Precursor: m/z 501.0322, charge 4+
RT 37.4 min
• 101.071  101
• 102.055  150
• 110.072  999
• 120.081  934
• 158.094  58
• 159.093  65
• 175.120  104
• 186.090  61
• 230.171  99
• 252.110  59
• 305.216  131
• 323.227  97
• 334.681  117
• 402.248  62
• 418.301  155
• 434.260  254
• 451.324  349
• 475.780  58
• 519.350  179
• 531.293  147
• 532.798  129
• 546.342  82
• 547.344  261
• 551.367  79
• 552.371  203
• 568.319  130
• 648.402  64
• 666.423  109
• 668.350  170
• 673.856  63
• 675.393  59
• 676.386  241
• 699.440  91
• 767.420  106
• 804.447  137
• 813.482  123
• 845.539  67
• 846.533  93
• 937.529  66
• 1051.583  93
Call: [+304.2071]-ITFFHNAVVHENLR, probability 99%
Modifications: a TMTpro tag on the N-terminus
Bond coverage: 12 of 13
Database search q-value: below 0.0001
Measured neutral mass: 2000.100 Da
Order taken from the database: N12-L13
Fragment annotation: imm H = 110.072 | imm F = 120.081 | b(2) = 519.350 | y(5) = 668.350 | b(1) = 418.301 | imm E = 102.055 | y(4) = 531.293 | tag ion = 305.216 | b(7)++ = 568.319 | b(6)++ = 532.798 | b(4) = 813.482 | y(5)++ = 334.681 | b(3) = 666.423 | y(6) = 767.420 | y(1) = 175.120 | y(9) = 1051.583 | y(8) = 937.529 | b(3)-H2O = 648.402 | y(3) = 402.248 | int. NA = 186.090 | int. HN = 252.110 | y(1)-NH3 = 158.094 | b(5)++ = 475.780

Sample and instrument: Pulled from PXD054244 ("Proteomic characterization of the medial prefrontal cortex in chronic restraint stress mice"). The sample was sourced from Mus musculus. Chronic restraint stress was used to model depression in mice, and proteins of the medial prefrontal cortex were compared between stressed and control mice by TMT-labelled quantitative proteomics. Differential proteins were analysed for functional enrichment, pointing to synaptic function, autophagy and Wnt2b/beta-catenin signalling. Sample details: material: medial prefrontal cortex. Proteolytic enzyme: trypsin. For these measurements the instrument was Orbitrap Fusion Lumos.